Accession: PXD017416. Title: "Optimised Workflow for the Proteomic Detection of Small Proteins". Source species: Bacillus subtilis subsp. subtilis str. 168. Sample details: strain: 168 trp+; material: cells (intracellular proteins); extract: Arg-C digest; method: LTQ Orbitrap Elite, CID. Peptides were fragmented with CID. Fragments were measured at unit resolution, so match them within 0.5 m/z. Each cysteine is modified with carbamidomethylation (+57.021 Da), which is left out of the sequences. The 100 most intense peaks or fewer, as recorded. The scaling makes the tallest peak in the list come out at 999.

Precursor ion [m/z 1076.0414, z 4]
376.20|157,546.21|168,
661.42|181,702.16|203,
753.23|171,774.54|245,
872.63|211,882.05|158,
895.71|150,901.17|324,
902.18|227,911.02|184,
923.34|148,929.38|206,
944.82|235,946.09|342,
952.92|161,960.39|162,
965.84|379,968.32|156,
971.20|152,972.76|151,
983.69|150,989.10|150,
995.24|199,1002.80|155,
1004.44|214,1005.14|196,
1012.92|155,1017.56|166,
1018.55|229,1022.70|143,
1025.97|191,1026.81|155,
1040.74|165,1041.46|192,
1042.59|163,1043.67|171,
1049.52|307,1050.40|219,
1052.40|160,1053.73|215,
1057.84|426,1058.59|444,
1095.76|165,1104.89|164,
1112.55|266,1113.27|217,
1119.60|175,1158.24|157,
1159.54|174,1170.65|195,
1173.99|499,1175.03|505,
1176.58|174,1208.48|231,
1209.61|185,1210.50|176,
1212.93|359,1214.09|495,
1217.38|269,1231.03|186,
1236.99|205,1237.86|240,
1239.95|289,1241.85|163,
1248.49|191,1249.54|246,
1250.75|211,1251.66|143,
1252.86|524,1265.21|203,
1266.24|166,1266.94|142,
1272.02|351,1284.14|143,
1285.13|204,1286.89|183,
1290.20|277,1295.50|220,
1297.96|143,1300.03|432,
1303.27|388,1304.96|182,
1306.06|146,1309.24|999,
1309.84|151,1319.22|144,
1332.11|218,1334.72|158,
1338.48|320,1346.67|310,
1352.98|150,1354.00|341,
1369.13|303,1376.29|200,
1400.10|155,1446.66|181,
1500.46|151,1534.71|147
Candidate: VRELVVQAGNTGTQDKATDLQSIQDEISALTDEIDGISNR via the M+1 peak
Est. probability: 0.80
Peak labels:
376.20: y3
546.21: y5
661.42: y6
774.54: y7
1018.55: y9
1119.60: y10
995.24: y18++
895.71: b8
1113.27: b21++
1212.93: b23++
1334.72: b25++
1534.71: b29++
1214.09: b34+++
1309.24: b37+++
1049.52: b20++ or b10-NH3